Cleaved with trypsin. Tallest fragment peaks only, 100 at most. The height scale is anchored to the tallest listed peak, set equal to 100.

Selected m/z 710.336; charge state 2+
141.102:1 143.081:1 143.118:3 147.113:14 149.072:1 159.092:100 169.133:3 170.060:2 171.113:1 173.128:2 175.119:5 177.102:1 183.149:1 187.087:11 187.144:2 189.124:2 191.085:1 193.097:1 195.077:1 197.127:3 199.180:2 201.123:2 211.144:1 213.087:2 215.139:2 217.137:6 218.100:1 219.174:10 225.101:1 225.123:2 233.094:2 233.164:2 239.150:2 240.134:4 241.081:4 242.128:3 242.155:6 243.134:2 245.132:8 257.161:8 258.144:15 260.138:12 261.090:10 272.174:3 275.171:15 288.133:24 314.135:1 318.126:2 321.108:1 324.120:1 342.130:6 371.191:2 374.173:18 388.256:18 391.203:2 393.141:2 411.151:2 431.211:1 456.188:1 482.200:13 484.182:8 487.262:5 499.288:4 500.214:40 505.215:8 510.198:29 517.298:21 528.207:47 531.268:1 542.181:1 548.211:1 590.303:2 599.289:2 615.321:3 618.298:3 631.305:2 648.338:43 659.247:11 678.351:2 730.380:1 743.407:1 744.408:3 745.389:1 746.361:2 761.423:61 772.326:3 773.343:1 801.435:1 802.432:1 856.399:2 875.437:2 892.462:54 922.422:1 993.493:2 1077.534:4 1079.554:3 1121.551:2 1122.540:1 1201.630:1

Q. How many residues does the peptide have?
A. 11 residues.

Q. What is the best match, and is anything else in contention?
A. [-17.0265]-QETWMLMELQK
Estimated confidence: 99%

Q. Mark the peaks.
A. y1 (147.113) | y2 (275.171) | y3 (388.256) | y4 (517.298) | y5 (648.338) | y6 (761.423) | y7 (892.462) | y9(2+) (590.303) | b2 (241.081) | b3 (342.130) | b4 (528.207) | b5 (659.247) | b6 (772.326) | y2-H2O (257.161) | y2-NH3 (258.144) | y4-H2O (499.288) | y6-H2O (743.407) | y7-NH3 (875.437) | b3-H2O (324.120) | b4-H2O (510.198) | a2 (213.087) | a3 (314.135) | a4 (500.214) | internal-EL-CO (215.139) | internal-ML-CO (217.137) | internal-EL-H2O (225.123) | internal-ME-CO (233.094) | internal-EL (243.134) | internal-ML (245.132) | internal-TW-CO (260.138) | internal-ME (261.090) | internal-TW (288.133) | internal-WM (318.126) | internal-ELQ (371.191) | internal-LME (374.173) | internal-WML (431.211) | internal-LMEL (487.262) | internal-MLME (505.215) | imm(W) (159.092)

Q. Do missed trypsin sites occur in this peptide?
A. Missed cleavages: none.